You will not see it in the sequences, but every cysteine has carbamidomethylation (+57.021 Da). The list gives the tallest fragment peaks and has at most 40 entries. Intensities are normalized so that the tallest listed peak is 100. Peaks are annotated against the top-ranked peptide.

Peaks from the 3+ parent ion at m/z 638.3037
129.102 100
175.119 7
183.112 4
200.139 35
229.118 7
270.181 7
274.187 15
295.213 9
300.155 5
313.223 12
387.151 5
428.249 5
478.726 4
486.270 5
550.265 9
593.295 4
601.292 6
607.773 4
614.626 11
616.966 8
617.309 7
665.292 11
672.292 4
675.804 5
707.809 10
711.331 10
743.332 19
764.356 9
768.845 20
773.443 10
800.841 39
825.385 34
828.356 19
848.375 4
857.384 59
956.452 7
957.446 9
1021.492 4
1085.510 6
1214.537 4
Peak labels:
175.119	y1
274.187	y2
550.265	y4
665.292	y5
828.356	y6
956.452	y7
478.726	y7^2
1214.537	y9
607.773	y9^2
672.292	y10^2
707.809	y11^2
743.332	y12^2
800.841	y13^2
857.384	y14^2
614.626	y15^3
200.139	b2
313.223	b3
428.249	b4
957.446	b9
486.270	y4-CH4SO
601.292	y5-CH4SO
764.356	y6-CH4SO
1021.492	y8-CH4SO
711.331	y12-CH4SO^2
768.845	y13-CH4SO^2
825.385	y14-CH4SO^2
848.375	y14-H2O^2
183.112	b2-NH3
295.213	b3-H2O
616.966	precursor-CH4SO^3
229.118	internal-ID
300.155	internal-IDA
387.151	internal-DAAE
Possible peptides:
1. AKIDAAEEEKYDM(+15.99)EVR | secure, 99%
Modifications: oxidation on M13
Mass error: +0.5 ppm
Cleavages seen: 13 of 15
Protein's organism: Homo sapiens
Order not shown by the fragments: M13-E14

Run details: Organism: Homo sapiens. For these spectra the fragmentation method was HCD.